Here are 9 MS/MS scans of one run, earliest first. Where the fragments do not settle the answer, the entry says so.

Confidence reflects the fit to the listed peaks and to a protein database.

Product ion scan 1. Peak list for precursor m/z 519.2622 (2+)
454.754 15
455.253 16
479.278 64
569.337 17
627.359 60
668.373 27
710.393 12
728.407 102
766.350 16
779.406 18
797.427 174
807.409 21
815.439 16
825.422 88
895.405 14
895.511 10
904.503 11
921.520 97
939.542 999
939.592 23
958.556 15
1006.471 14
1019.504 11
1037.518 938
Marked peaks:
  766.350 b7
  668.373 b7-98
  1037.518 precursor
Plausible peptides:
1. NIS[+79.9663]AKTAPR, probability 20%
2. NISAKT[+79.9663]APR, probability 10%
Positional isomers that this scan does not fully resolve.

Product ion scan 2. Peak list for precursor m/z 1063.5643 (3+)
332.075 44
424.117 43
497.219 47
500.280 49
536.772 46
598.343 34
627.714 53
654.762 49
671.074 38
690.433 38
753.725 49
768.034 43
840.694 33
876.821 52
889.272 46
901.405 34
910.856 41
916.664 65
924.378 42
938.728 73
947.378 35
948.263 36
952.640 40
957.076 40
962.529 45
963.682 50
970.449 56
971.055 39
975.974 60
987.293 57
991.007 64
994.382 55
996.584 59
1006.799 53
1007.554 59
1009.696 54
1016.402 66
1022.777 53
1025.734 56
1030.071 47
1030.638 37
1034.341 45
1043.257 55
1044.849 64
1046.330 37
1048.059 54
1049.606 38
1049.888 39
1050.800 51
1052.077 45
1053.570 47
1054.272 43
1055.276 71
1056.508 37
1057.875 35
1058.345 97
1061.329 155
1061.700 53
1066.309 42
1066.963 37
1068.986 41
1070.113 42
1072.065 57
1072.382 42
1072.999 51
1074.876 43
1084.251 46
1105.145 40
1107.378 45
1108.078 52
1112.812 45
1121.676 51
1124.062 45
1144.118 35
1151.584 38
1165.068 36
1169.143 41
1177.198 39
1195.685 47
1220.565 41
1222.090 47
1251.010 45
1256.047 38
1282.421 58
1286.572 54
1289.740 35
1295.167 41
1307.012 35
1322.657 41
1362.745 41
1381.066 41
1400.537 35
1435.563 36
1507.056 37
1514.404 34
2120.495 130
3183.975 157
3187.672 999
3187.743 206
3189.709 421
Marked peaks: no ion series assigned
Plausible peptides: no reliable match

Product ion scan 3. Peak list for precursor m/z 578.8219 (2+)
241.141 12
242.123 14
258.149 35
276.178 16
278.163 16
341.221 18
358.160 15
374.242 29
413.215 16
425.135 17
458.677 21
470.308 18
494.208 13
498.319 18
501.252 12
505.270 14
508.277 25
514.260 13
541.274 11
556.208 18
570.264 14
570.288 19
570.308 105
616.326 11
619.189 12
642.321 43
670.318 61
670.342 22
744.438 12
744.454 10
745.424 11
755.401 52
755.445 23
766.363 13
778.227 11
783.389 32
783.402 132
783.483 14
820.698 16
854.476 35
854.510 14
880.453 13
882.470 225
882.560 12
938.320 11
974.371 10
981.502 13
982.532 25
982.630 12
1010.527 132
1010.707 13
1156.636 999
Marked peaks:
  374.242 y3 +VQK
  508.277 y8(2+)
  413.215 b3 +[+42.0106]-VDR
  670.318 b5 +EQ
  783.402 b6 +L
  882.470 b7 +V
  1010.527 b8 +Q
  258.149 y2-17
  642.321 a5
  755.401 a6
  854.476 a7
  982.532 a8
  570.308 precursor-17(2+)
  1156.636 precursor
  341.221 internal QLV
Plausible peptides:
1. [+42.0106]-VDREQLVQK, probability 85%
Mods: acetylation on the N-terminus; Precursor error: +3.9 ppm; Order taken from the database: D2-R3, E4-Q5

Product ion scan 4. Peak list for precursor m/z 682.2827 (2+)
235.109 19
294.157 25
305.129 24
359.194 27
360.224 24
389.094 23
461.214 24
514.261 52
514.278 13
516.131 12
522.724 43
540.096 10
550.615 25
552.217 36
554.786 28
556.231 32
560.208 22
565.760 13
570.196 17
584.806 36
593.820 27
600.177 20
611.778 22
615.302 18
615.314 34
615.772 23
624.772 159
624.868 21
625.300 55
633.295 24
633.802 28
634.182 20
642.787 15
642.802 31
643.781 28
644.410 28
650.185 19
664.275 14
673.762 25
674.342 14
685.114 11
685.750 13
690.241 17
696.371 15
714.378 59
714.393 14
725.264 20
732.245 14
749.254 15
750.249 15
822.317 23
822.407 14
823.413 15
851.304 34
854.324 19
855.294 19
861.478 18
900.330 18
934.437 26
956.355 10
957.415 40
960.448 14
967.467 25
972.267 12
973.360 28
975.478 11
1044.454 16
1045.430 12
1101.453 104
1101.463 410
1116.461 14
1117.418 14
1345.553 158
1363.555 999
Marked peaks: no ion series assigned
Plausible peptides: unidentified

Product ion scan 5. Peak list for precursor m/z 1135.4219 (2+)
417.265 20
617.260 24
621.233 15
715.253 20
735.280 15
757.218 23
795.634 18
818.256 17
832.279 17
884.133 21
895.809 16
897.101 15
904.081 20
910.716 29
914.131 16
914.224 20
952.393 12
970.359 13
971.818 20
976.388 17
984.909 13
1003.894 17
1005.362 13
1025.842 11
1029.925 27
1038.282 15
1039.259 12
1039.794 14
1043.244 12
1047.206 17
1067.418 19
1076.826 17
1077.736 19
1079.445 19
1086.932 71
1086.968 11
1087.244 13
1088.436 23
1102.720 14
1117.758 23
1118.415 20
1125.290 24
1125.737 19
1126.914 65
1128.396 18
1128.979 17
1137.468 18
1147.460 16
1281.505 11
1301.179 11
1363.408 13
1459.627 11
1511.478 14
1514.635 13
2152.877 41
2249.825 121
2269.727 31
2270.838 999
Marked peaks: no ion series assigned
Plausible peptides: no confident match

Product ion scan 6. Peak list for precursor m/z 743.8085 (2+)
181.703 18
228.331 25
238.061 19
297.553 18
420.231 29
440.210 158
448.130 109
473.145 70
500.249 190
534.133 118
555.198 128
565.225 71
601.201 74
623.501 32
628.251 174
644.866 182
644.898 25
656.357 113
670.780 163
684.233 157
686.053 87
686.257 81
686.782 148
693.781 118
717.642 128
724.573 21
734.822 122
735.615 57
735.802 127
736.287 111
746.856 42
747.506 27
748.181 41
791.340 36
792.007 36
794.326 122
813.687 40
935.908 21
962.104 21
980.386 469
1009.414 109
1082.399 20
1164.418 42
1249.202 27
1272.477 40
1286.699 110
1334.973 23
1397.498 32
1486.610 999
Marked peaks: no ion series assigned
Plausible peptides: none found

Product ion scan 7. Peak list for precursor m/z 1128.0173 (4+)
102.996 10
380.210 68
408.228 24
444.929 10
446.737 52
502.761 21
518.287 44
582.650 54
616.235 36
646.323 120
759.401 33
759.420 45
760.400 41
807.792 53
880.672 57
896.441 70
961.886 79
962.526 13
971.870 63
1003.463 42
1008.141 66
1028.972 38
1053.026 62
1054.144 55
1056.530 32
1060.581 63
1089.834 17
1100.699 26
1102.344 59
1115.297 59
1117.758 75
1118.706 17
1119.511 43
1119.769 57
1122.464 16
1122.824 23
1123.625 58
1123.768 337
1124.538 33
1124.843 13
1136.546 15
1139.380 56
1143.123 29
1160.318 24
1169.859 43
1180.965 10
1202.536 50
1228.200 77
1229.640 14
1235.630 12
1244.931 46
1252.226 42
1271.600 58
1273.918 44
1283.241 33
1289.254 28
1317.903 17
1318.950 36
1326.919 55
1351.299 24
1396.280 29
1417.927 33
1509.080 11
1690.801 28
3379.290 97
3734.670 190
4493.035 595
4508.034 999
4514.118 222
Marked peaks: no ion series assigned
Plausible peptides: no confident match

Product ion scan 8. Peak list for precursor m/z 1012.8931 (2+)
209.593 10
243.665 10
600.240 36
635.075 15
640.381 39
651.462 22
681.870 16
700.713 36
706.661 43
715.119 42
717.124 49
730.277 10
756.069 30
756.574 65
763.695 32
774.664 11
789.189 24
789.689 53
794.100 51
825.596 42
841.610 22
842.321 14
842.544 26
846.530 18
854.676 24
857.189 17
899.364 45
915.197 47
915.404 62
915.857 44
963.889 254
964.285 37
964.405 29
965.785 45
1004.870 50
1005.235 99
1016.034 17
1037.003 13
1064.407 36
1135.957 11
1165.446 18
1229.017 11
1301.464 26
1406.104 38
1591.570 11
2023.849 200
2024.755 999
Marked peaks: no ion series assigned
Plausible peptides: no peptide assigned

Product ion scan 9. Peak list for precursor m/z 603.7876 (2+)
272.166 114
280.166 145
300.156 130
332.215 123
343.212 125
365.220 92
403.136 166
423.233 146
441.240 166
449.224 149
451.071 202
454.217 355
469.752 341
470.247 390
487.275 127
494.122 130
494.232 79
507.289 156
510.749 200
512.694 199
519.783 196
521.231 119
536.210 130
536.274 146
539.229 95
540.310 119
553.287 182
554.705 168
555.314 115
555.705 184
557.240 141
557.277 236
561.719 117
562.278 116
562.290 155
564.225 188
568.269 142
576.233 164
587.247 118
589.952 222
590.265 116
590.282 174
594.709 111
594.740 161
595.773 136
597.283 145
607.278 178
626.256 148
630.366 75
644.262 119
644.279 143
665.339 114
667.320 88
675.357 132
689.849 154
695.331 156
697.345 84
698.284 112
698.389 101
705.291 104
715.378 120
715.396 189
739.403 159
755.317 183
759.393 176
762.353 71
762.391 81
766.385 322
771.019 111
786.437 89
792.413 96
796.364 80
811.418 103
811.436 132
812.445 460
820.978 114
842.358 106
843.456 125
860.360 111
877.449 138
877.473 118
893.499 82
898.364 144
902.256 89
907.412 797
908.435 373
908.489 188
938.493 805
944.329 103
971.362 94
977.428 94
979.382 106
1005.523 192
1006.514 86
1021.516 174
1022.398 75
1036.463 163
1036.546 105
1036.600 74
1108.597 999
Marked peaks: no ion series assigned
Plausible peptides: unknown

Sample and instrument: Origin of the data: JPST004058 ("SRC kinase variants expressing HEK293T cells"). The sample is from Homo sapiens. Lysate digested with EasyPep Mini kit; phosphopeptides enriched with High-Select TiO2 kit; LC-MS/MS. Experimental condition: strain: HEK293T; material: cell lysate; extract: TiO2 phosphopeptide enrichment. Digestion protease: trypsin.